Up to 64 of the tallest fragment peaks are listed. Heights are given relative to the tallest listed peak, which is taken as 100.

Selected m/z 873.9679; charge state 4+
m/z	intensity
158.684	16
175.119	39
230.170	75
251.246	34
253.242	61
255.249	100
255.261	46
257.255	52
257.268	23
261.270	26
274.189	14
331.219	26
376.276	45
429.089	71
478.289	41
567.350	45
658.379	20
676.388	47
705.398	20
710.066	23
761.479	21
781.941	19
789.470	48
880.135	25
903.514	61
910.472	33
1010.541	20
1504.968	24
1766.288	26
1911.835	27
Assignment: (+229.16)-TFPTINPSTGEVIC(+57.02)QVAEADK(+229.16)ADVDK(+229.16)
Est. probability: 0.90
Chemical formula: C144[13C]12H253N34[15N]3O50S
Precursor error: -0.0 ppm
Bond coverage: 9 of 25
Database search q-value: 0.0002
Species: Cyprinodon variegatus
Residues the ladder does not order: P3-T4, P7-V12, I13-D20, K21-A22, D23-D25
Labelled peaks: 230.170 whole tag; 331.219 b1; 376.276 y1; 478.289 b2; 567.350 y6++; 658.379 b4-H2O; 676.388 b4; 705.398 y4; 761.479 a5; 789.470 b5; 903.514 b6; 1010.541 y14++

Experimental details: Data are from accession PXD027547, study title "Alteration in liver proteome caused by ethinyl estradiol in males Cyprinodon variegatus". The sample was sourced from Cyprinodon variegatus. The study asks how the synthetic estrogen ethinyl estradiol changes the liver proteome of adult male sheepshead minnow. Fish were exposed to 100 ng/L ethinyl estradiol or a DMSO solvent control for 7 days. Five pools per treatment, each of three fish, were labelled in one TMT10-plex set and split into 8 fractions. Sample conditions: run type: fraction series; material: liver; sex: male; TMT mix: 5 ethinyl estradiol 100 ng/L pools and 5 solvent control (DMSO) pools; time: 7 days exposure. Protease used: trypsin. Instrument: LTQ Orbitrap Elite.